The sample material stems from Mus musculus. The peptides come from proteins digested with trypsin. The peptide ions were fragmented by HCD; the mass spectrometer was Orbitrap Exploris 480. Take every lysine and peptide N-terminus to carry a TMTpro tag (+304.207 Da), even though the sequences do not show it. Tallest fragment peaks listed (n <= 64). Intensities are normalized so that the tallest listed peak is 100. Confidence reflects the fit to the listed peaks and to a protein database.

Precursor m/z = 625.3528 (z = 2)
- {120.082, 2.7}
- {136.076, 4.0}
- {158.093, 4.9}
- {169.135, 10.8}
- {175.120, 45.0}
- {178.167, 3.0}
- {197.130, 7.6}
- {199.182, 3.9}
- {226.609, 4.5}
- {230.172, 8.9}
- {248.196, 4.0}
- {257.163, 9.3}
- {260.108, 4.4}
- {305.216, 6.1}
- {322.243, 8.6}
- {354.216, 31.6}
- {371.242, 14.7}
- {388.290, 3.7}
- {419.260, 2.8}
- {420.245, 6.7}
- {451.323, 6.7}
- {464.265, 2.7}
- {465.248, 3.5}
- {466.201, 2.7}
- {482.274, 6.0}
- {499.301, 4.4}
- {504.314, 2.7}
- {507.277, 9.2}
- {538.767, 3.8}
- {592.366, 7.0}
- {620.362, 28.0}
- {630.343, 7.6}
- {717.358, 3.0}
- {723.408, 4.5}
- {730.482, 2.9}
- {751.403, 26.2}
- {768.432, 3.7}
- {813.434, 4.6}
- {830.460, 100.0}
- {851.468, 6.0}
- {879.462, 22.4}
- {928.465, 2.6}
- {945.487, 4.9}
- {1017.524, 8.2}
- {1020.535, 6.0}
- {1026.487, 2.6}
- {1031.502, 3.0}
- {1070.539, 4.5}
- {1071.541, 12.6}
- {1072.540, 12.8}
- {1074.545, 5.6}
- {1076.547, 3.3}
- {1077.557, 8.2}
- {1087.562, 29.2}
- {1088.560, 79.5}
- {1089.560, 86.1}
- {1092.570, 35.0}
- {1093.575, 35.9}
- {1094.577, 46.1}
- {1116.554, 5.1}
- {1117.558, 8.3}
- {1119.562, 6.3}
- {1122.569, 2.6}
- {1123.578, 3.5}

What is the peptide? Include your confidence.
DSLMQPVR (confidence 99%)

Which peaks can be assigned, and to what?
175.120 → y1
371.242 → y3
499.301 → y4
630.343 → y5
830.460 → y7
420.245 → b1
507.277 → b2
620.362 → b3
751.403 → b4
879.462 → b5
158.093 → y1-NH3
257.163 → y2-NH3
354.216 → y3-NH3
482.274 → y4-NH3
813.434 → y7-NH3
592.366 → a3
723.408 → a4
851.468 → a5
305.216 → cleaved tag

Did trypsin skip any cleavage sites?
Missed cleavages: none.

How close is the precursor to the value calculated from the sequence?
The theoretical value, m/z 625.3483, yields a relative error of +7.2 ppm.

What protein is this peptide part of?
Vacuolar protein sorting-associated protein 4A (Vps4a, Q8VEJ9), residues 340 to 347.

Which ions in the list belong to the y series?
y1, y3, y4, y5 and y7.